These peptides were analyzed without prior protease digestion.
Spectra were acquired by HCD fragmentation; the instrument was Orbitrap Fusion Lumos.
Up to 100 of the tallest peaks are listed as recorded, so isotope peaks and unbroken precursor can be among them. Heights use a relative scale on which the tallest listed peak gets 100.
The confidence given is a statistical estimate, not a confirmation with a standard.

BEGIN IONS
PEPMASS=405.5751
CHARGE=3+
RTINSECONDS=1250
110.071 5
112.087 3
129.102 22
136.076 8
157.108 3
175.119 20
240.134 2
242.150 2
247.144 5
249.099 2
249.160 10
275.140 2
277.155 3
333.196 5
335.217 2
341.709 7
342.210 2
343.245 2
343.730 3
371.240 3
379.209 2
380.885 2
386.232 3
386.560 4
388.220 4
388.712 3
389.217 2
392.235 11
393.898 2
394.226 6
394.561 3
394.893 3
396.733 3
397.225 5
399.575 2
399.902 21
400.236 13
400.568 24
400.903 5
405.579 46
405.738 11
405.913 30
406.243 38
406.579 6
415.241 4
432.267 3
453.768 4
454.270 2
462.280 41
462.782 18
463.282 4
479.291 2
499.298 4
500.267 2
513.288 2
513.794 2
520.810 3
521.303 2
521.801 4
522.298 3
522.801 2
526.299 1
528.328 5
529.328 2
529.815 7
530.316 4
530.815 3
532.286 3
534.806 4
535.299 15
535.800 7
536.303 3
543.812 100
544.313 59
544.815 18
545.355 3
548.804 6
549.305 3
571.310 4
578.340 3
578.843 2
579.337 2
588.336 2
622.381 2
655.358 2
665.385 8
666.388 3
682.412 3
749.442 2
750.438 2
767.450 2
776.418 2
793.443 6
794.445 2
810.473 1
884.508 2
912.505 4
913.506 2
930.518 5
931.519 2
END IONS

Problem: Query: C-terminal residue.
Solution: Arginine, written R.

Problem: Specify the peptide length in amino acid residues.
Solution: Number of residues: 9.

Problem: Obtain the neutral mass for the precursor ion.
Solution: It is 1213.703 Da, since (m/z − 1.00728) × 3 gives that value.

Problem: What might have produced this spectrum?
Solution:
1. KYIQHLTRR - 0.99

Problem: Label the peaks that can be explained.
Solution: 110.071 imm(H), 112.087 imm(R-NH3), 136.076 imm(Y), 157.108 y1-H2O, 175.119 y1, 242.150 internal IQ, 249.160 internal YI-CO, 275.140 b2-NH3, 277.155 internal YI, 333.196 y5-NH3²⁺, 341.709 y5²⁺, 342.210 y5²⁺ 13C, 371.240 internal LTR, 379.209 internal IQH, 388.220 b3-NH3, 392.235 b6²⁺, 396.733 y6-H2O²⁺, 397.225 y6-NH3²⁺, 399.575 precursor-H2O³⁺, 399.902 precursor-NH3³⁺, 400.236 precursor-NH3³⁺ 13C, 405.579 precursor³⁺, 405.913 precursor³⁺ 13C, 415.241 y3-NH3, 432.267 y3, 453.768 y7-NH3²⁺, 454.270 y7-NH3²⁺ 13C, 462.280 y7²⁺, 462.782 y7²⁺ 13C, 463.282 y7²⁺ 13C2, 520.810 b8²⁺, 528.328 y4-NH3, 529.328 y4-NH3 13C, 534.806 y8-H2O²⁺, 535.299 y8-NH3²⁺, 535.800 y8-NH3²⁺ 13C, 536.303 y8-NH3²⁺ 13C2, 543.812 y8²⁺, 544.313 y8²⁺ 13C, 544.815 y8²⁺ 13C2, 545.355 y4, 665.385 y5-NH3, 666.388 y5-NH3 13C, 682.412 y5, 793.443 y6-NH3, 794.445 y6-NH3 13C, 810.473 y6, 884.508 b7

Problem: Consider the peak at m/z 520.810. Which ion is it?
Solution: Peak at m/z 520.810, assigned b8²⁺: the first 8 residues (KYIQHLTR), charge 2+.

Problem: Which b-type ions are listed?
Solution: b6, b7 and b8.

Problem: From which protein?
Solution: Eukaryotic translation initiation factor 2-alpha kinase 1 (EIF2AK1, Q9BQI3), residues 558 to 566.